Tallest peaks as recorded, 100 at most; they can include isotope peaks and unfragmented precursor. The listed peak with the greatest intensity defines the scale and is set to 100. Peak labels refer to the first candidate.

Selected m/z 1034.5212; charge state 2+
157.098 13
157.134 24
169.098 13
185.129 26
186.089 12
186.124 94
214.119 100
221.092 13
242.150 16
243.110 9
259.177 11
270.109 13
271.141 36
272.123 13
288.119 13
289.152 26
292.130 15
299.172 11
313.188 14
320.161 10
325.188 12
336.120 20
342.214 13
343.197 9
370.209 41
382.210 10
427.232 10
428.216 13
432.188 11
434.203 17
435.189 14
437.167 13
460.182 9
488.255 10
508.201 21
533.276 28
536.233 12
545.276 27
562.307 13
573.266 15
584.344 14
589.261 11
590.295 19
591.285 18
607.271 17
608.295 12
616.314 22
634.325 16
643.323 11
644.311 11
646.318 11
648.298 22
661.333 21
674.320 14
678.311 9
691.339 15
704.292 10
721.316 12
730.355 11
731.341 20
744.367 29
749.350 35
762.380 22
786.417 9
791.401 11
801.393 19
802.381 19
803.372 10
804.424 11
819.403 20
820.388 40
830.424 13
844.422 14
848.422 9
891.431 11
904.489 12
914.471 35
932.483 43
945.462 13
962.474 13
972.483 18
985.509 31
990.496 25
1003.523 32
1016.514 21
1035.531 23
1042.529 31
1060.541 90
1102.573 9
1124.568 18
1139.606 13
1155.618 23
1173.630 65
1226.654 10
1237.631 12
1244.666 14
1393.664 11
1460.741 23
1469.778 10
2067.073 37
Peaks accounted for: y3 at 289.152, b2 at 185.129, b3 at 242.150, b4 at 370.209, b5 at 427.232, b6 at 590.295, b7 at 661.333, b8 at 762.380, b9 at 819.403, b10 at 932.483, b11 at 1003.523, b12 at 1060.541, b13 at 1173.630, b14 at 1244.666, b16 at 1460.741, y2-H2O at 157.098, y3-H2O at 271.141, y3-NH3 at 272.123, y5-NH3 at 428.216, y10-H2O at 990.496, b6-NH3 at 573.266, b7-H2O at 643.323, b7-NH3 at 644.311, b8-H2O at 744.367, b9-H2O at 801.393, b9-NH3 at 802.381, b10-H2O at 914.471, b11-H2O at 985.509, b12-H2O at 1042.529, b13-H2O at 1155.618, b14-H2O at 1226.654, a2 at 157.134, a4 at 342.214, a10 at 904.489, internal GQ at 186.089, internal VN-CO at 186.124, internal VN at 214.119, internal GY at 221.092, internal GQG at 243.110, internal ATD-H2O at 270.109, internal ATD at 288.119, internal GYA at 292.130, internal IGQ at 299.172, internal VNV at 313.188, internal YGV at 320.161, internal DYG at 336.120, internal ATGL at 343.197, internal YGVN at 434.203, internal DYGV at 435.189, internal TDYG at 437.167
Shortlist:
1. AIGQGYATGLAGIATDYGVNVG [0.99]
Mods: none
Chemical formula: C91H142N24O31
Calculated monoisotopic mass: 2067.0273 Da
Mass error: +0.3 ppm
Taxon: Streptomyces rimosus
Neutral mass: 2067.028 Da
Residues the ladder does not order: A1-I2, T15-D16, Y17-V19, N20-G22

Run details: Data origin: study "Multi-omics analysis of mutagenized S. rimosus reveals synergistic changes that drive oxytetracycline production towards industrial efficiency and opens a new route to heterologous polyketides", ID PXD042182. The sample comes from Streptomyces rimosus subsp. rimosus. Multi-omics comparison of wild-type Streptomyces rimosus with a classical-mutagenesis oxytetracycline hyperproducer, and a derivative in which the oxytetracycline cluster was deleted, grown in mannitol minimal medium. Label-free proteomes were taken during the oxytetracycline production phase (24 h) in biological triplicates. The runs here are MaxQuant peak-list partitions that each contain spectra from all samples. Recorded for this sample: material: cells. Peptides were generated by digestion with trypsin. Instrument for these spectra: Q Exactive HF. Fragment peaks have been charge-reduced to 1+ wherever their charge could be determined.